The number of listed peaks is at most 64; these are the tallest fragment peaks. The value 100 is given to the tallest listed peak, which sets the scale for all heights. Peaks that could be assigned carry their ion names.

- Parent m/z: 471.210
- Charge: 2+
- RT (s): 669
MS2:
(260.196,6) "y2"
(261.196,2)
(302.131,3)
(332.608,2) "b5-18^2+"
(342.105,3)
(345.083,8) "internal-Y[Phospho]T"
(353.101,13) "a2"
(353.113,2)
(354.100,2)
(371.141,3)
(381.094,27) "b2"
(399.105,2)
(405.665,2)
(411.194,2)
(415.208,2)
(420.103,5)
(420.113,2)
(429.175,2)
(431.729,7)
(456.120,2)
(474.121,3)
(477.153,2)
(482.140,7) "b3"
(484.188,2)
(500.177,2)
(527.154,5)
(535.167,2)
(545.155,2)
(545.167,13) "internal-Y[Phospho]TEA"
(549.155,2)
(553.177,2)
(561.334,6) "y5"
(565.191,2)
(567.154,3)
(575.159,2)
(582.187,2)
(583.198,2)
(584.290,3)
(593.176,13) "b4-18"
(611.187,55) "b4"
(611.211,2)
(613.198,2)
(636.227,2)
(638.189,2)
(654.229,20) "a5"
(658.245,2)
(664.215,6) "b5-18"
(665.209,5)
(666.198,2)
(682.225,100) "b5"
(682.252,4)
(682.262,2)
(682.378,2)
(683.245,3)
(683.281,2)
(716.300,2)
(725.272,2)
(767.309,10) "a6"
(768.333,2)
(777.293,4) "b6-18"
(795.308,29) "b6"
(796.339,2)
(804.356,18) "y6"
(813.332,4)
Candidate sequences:
* HY[Phospho]TEAIK	very high
PTMs: phosphorylation on Y2
Chemical formula: C39H61N10O15P
Calculated mass: 940.4055 Da
Bond coverage: 6 of 6
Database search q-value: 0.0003
Source protein: Stress-induced-phosphoprotein 1 (STIP1, P31948)
Order taken from the database: none

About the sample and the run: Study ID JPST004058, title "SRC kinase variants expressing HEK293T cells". The sample originates from Homo sapiens. Experimental condition: strain: HEK293T; material: cell lysate; extract: TiO2 phosphopeptide enrichment. Protease: trypsin.